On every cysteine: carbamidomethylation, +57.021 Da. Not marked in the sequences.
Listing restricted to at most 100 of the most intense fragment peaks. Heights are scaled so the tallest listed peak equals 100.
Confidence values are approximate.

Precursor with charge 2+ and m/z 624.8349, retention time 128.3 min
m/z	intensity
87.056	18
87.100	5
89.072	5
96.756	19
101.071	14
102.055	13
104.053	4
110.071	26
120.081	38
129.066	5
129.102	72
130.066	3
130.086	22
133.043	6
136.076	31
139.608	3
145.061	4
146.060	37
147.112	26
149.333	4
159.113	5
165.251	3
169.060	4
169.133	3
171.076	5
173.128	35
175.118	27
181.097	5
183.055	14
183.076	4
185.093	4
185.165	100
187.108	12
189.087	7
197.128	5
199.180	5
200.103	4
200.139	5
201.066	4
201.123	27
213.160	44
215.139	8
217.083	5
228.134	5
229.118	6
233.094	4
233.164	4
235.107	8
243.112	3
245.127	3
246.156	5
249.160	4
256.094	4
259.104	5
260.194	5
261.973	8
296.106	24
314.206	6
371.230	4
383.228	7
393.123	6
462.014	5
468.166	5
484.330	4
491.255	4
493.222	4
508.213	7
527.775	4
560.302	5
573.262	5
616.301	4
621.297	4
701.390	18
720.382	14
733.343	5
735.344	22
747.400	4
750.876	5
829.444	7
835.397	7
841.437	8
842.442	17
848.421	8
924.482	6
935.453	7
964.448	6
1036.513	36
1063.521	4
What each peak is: 147.112 [y1]; 508.213 [y4]; 621.297 [y5]; 735.344 [y6]; 848.421 [y7]; 935.453 [y8]; 1036.513 [y9]; 213.160 [b2]; 314.206 [b3]; 129.102 [y1-H2O]; 130.086 [y1-NH3]; 383.228 [b4-H2O]; 185.165 [a2]; 87.056 [imm N]; 133.043 [imm C(cam)]
Proposed peptide: VITSINLSCNK
Assignment confidence: 99%
Modified residues: only the fixed ones
Chemical formula: C52H93N15O18S
Theoretical neutral mass: 1247.6544 Da
Precursor error: +0.7 ppm
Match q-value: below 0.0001
Source protein: T-complex-associated-testis-expressed 1 (TRIADDRAFT_50874, B3S841)
Protein positions: 366-376
Order taken from the database: V1-I2, S8-N10

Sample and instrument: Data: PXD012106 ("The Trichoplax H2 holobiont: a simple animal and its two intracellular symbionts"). Source species: Trichoplax sp. H2. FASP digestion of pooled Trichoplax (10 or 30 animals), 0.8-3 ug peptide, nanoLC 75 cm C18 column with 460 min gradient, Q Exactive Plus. Recorded for this sample: material: whole animals. The digest was prepared with trypsin. Method used for fragmentation: HCD.